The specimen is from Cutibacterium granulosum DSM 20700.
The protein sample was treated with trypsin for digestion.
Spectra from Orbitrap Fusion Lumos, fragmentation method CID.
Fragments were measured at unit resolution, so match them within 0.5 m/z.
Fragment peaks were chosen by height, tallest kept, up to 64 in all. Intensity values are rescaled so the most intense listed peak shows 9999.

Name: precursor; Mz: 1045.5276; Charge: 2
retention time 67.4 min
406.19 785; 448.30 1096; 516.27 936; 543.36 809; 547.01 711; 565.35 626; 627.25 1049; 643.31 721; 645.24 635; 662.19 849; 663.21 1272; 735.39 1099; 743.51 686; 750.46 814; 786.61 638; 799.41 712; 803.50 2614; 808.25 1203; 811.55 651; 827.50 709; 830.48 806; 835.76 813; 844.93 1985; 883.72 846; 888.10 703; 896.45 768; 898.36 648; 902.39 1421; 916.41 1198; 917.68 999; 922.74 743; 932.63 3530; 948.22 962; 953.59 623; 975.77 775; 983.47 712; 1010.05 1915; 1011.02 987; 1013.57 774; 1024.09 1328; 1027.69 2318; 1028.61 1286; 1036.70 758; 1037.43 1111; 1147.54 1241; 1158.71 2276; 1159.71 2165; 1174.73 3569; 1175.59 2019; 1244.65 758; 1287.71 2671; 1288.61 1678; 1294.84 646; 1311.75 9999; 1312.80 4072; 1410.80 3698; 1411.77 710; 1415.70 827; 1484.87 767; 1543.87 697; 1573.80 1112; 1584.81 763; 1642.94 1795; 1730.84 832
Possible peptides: {"TSVDNYVHEIEQQVSTLK": 0.99}
Elemental formula: C90H144N24O33; Calculated monoisotopic mass: 2089.0328 Da; Backbone bonds with an ion: 11 of 17; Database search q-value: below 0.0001; Protein: Adhesin (H641_01903, U1GMJ2); Position in protein: 38-55; Protein's organism: Cutibacterium granulosum; Order taken from the database: T1-V3, E9-I10, S15-K18
Peak assignments:
| m/z | ion |
|---|---|
| 1311.75 | y11 |
| 1312.80 | y11 M+1 |
| 1410.80 | y12 |
| 1174.73 | y10 |
| 932.63 | y8 |
| 1287.71 | b11 |
| 803.50 | y7 |
| 1027.69 | y9-H2O or b9-H2O |
| 1158.71 | b10 |
| 1175.59 | y10 M+1 |
| 844.93 | y14++ |
| 1642.94 | b14 |
| 1288.61 | b11 M+1 |
| 902.39 | y15++ |
| 663.21 | b6-NH3 |
| 916.41 | b8 |
| 1573.80 | y13 |
| 1037.43 | p-NH3++ |
| 448.30 | y4 |
| 662.19 | b6-H2O |
| 1415.70 | b12 |
| 1036.70 | p-H2O++ |
| 1411.77 | y12 M+1 |
| 1543.87 | b13 |
| 898.36 | b8-H2O |
| 1294.84 | y11-NH3 |
| 786.61 | y7-NH3 |